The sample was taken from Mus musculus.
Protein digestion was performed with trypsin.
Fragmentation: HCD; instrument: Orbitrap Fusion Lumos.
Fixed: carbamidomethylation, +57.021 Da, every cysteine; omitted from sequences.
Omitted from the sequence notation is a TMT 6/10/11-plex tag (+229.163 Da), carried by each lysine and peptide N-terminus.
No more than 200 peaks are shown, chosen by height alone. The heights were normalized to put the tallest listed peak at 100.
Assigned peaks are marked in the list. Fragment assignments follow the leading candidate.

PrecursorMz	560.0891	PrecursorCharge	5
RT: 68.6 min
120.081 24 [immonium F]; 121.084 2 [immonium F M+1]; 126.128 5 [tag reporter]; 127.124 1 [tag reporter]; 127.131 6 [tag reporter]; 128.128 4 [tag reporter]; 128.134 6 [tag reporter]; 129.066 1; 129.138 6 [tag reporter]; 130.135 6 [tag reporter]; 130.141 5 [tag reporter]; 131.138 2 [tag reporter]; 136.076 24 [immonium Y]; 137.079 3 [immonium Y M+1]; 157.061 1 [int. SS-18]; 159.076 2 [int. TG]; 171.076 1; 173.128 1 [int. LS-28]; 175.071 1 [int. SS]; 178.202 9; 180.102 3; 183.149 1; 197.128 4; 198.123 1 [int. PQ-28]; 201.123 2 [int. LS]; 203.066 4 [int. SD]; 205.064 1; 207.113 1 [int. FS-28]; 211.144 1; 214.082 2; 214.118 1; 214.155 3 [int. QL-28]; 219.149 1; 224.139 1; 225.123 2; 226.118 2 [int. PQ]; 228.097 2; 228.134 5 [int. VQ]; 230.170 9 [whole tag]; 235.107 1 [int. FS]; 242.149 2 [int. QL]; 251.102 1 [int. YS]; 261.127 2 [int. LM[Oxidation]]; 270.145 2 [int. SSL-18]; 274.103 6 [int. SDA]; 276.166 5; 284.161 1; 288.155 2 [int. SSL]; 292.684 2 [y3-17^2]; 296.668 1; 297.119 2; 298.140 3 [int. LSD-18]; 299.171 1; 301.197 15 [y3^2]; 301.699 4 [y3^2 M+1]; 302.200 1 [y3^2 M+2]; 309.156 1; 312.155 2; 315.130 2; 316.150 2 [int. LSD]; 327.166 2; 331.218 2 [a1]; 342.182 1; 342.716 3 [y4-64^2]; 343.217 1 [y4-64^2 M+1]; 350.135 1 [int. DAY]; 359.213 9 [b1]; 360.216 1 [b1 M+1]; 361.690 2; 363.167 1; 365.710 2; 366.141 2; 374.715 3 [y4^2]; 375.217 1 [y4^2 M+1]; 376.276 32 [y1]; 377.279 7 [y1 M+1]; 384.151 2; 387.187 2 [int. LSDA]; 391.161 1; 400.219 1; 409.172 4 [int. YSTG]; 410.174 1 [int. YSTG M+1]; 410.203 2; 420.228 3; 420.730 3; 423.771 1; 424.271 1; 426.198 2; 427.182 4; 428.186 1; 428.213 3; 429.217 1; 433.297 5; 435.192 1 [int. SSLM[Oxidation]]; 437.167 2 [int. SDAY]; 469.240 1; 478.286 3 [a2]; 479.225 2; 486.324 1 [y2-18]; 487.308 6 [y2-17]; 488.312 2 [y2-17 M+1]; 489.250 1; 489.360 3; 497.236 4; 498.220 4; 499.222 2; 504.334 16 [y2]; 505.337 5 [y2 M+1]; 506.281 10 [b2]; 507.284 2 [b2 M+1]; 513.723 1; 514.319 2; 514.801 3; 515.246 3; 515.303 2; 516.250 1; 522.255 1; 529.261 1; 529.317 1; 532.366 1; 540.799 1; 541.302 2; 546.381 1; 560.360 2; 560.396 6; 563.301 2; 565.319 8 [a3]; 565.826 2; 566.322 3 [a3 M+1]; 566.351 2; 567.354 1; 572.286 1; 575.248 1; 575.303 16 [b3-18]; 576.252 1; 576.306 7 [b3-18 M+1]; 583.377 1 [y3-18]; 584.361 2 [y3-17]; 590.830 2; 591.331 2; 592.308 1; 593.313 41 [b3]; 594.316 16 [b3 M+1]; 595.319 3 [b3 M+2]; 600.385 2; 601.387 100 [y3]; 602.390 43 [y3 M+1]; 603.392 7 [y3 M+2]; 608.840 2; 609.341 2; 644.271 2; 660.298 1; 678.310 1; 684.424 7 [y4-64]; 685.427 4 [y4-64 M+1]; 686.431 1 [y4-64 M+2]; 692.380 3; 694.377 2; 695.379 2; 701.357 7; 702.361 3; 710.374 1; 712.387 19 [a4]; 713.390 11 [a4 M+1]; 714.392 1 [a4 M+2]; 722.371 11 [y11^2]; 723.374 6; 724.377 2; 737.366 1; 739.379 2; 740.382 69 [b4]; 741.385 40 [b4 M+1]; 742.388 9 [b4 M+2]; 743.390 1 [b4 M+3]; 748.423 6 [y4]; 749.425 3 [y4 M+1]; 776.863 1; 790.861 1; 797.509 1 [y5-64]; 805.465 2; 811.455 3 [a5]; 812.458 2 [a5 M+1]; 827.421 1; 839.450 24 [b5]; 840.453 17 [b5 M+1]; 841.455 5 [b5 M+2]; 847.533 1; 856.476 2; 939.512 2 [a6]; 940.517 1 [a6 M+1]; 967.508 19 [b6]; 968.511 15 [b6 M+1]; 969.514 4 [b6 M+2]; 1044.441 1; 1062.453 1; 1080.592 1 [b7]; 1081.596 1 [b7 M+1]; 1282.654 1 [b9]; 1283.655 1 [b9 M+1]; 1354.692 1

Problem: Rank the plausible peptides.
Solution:
1) EFSFVQLSDAYSTGSSLM[Oxidation]PQK 99%

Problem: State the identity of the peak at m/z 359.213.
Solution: m/z 359.213: b1, the first residue (E), charge 1+.

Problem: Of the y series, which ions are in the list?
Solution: y1, y2, y3, y4 and y11.